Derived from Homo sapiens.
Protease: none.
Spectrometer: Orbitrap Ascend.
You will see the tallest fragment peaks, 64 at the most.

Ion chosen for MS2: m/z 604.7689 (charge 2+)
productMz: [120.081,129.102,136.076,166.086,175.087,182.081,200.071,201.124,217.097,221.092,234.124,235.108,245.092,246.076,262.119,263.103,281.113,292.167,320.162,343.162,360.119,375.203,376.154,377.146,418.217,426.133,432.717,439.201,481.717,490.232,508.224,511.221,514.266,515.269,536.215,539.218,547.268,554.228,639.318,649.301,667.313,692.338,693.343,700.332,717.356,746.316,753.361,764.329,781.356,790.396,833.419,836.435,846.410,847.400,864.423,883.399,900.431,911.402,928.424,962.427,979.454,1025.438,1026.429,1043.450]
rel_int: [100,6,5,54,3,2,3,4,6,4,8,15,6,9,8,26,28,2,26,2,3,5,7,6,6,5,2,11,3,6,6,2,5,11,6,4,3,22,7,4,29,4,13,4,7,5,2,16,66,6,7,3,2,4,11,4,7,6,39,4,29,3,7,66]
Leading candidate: KYM(ox)DINFDF (99%)
Calculated monoisotopic mass: 1207.5220 Da | Precursor mass error: +1.1 ppm | Matched intensity: 77% | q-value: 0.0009 | Observed mass: 1207.523 Da
Fragment ions: imm. F (120.081), imm. Y (136.076), y1 (166.086), int NF-28 (234.124), int NF (262.119), y2-18 (263.103), y2 (281.113), b2 (292.167), int DIN (343.162), b3-64 (375.203), int M(ox)DI (376.154), int NFD (377.146), int YM(ox)D (426.133), b3 (439.201), b4-64 (490.232), b4-18 (536.215), int YM(ox)DI (539.218), b4 (554.228), a5 (639.318), b5-18 (649.301), b5 (667.313), b6-64 (717.356), a6 (753.361), b6-17 (764.329), b6 (781.356), b7-64 (864.423), a7 (900.431), b7-17 (911.402), b7 (928.424), b8-64 (979.454), b8-18 (1025.438), b8-17 (1026.429), b8 (1043.450)